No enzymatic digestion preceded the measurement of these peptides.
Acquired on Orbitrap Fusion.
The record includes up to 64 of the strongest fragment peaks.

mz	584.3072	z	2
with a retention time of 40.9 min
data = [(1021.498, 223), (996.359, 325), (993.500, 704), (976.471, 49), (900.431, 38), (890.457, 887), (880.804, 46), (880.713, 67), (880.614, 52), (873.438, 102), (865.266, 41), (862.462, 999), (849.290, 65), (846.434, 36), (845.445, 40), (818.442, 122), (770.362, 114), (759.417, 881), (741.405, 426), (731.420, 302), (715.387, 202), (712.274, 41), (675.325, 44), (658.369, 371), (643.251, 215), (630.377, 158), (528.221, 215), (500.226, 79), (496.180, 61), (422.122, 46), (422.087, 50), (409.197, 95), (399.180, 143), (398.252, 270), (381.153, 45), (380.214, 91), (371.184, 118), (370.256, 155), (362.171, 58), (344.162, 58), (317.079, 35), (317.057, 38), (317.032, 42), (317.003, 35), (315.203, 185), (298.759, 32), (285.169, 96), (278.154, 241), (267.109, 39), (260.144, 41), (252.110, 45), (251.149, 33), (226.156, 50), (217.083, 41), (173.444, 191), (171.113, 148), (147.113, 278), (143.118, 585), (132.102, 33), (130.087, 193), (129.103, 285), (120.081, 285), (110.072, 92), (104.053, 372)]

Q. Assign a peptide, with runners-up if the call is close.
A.
* RQIPYTMMK	confident, 99%

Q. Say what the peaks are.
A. immonium M at 104.053; y1-H2O at 129.103; y1-NH3 at 130.087; y1 at 147.113; y2-H2O at 260.144; y2 at 278.154; b2 at 285.169; int(PYT-H2O) at 344.162; int(PYT) at 362.171; a3 at 370.256; b6^2 at 380.214; b3 at 398.252; y3 at 409.197; a5 at 630.377; b5 at 658.369; a6 at 731.420; b6-H2O at 741.405; b6 at 759.417; y6 at 770.362; a7 at 862.462; b7-NH3 at 873.438; b7 at 890.457; y8-H2O at 993.500; b8 at 1021.498

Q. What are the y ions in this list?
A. y1, y2, y3 and y6.

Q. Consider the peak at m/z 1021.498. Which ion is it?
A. Peak at m/z 1021.498, assigned b8: the first 8 residues (RQIPYTMM), charge 1+.

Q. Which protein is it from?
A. Solute carrier family 25 member 3 (SLC25A3, Q00325), residues 226 to 234.

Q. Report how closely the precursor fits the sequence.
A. Against the calculated m/z of 584.3043, the error is +5.0 ppm.